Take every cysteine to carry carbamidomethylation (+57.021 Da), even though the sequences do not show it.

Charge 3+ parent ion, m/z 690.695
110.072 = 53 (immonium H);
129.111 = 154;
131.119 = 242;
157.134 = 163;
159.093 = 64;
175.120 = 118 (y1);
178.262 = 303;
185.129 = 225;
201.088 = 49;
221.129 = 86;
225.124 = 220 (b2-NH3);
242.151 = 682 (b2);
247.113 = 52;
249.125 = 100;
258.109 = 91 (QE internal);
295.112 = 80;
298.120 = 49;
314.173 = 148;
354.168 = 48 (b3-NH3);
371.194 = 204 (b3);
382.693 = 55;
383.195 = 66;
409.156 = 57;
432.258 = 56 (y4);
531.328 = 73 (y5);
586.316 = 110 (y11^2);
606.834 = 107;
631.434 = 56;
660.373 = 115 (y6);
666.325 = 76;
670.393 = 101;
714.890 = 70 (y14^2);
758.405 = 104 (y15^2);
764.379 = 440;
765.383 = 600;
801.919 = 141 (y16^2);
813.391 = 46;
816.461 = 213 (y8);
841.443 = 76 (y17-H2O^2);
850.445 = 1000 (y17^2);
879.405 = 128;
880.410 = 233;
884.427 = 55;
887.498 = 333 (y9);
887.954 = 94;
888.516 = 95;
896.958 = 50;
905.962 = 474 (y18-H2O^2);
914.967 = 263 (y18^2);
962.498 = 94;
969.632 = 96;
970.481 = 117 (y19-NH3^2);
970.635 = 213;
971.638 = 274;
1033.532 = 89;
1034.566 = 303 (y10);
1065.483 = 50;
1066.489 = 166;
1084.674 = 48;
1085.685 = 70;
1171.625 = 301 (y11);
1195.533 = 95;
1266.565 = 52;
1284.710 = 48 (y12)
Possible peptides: {"LQEPSSGSIHFAGVEVSGLR": "99%"}
PTMs: none; Monoisotopic mass: 2069.0542 Da; Intensity explained: 50%; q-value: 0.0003; Precursor neutral mass: 2069.063 Da

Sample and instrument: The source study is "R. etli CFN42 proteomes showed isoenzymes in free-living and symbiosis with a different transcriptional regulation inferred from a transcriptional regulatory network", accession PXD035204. The sample under study is from Rhizobium etli CFN 42. Recorded for this sample: strain: CFN42; material: bacteroids from root nodules; setting: symbiosis with Phaseolus vulgaris; time: 18 days post-inoculation. The enzyme used for digestion was trypsin. Setup: LTQ, HCD.